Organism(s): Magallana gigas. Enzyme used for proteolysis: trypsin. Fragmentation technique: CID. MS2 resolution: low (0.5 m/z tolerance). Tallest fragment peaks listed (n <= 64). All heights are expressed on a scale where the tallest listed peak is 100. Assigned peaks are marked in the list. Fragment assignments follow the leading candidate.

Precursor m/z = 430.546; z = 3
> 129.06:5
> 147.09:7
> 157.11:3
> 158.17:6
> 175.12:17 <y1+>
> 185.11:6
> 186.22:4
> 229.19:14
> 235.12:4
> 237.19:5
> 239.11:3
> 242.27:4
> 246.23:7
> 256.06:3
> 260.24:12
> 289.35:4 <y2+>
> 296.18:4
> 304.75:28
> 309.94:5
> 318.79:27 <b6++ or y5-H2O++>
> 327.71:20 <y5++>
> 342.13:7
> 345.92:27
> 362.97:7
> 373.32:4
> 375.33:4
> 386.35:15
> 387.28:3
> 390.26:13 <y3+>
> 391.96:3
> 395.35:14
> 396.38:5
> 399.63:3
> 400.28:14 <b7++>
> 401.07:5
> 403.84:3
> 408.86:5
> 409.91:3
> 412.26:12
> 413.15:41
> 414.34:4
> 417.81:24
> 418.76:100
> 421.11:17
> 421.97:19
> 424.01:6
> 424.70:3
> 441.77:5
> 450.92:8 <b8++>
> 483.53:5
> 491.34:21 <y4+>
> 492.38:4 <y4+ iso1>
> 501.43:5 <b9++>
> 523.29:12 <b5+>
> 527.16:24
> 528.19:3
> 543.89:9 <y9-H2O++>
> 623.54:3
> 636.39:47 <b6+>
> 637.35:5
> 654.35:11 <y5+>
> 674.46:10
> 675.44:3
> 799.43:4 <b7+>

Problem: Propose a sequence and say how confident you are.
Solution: ANHEAIYTTNR (99%)

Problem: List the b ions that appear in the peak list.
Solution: b5, b6, b7, b8 and b9.

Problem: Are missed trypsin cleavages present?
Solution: There are none.